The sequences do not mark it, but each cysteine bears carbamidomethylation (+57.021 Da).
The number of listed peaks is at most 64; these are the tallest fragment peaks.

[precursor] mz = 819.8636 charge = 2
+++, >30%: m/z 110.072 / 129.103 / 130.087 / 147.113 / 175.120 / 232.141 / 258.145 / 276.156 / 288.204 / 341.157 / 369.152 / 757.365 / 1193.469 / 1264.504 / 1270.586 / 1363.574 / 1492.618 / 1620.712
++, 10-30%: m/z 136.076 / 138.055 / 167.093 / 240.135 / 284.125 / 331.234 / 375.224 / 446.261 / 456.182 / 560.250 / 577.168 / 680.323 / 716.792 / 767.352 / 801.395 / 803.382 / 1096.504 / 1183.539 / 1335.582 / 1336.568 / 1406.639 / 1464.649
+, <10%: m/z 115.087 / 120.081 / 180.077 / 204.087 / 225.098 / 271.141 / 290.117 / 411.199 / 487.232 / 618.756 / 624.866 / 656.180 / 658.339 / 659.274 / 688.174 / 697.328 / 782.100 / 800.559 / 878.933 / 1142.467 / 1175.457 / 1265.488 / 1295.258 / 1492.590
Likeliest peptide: SSGHSSSELSPDAVEK with a sodium ion in place of a proton (+21.982 Da) (unlocalised)
Assignment confidence: probable, 90%
Protein's organism: Homo sapiens
Measured neutral mass: 1637.713 Da
Fragment ions:
ion	m/z
immonium H	110.072
y1-18	129.103
y1-17	130.087
y1	147.113
int(HS)	225.098
y2-18	258.145
y2	276.156
a4	341.157
b4	369.152
y3	375.224
y4	446.261
b5	456.182
y6	680.323
y7	767.352
y10	1096.504
b12-18	1175.457
y11	1183.539
b12	1193.469
b13	1264.504
y12	1270.586
a14	1335.582
b14	1363.574
y14	1464.649
b15	1492.618

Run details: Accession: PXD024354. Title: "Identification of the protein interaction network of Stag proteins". Taxon: Homo sapiens. The sample: strain: HCT116 RAD21-mAID-mClover OsTIR1; material: chromatin-bound protein immunoprecipitate. Proteolysis was carried out with trypsin. Data acquired on Q Exactive. Processing: isotope clusters collapsed and converted to charge 1; other peaks left as measured.